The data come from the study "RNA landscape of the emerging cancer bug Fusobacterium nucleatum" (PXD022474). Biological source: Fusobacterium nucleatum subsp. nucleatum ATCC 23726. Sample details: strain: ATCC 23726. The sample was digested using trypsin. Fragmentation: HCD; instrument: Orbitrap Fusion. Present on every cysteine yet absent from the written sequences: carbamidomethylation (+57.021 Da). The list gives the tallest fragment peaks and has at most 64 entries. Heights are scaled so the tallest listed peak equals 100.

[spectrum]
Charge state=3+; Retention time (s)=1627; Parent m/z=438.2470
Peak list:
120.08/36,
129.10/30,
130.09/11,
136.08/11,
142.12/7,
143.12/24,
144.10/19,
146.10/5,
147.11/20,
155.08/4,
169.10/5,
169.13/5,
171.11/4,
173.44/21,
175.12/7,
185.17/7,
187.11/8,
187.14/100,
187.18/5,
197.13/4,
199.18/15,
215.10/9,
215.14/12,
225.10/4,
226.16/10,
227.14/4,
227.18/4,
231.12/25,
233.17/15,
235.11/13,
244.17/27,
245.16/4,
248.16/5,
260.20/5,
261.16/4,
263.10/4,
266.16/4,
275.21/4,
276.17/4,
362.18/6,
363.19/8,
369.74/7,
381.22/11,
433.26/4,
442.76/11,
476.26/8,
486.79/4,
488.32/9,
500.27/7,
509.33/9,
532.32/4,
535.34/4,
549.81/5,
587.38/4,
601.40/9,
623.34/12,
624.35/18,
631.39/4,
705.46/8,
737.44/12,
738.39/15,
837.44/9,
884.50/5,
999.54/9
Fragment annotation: 187.14 = a2; 120.08 = immonium F; 129.10 = y1-H2O; 244.17 = y2; 147.11 = y1; 624.35 = y5; 233.17 = internal FL-CO; 235.11 = internal DF-CO; 215.14 = b2; 737.44 = y6; 381.22 = y3; 130.09 = y1-NH3; 442.76 = y7 2+; 226.16 = y2-H2O; 215.10 = internal VD; 509.33 = y4; 999.54 = y8; 187.11 = internal VD-CO; 500.27 = y8 2+; 884.50 = y7; 549.81 = y9 2+; 227.14 = y2-NH3; 261.16 = internal FL; 263.10 = internal DF; 197.13 = b2-H2O; 266.16 = internal KH
Top candidate: TIVDFLN[Deamidated]KHPK, 99%
Modifications: deamidation on N7 | Elemental formula: C61H97N15O17 | Monoisotopic mass: 1311.7187 Da | Precursor mass error: +0.4 ppm | Intensity explained: 57% | Cleavages seen: 9 of 10 | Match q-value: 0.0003 | Protein match: L-methionine gamma-lyase (FN1419, Q8RDT4) | Position in protein: 273-283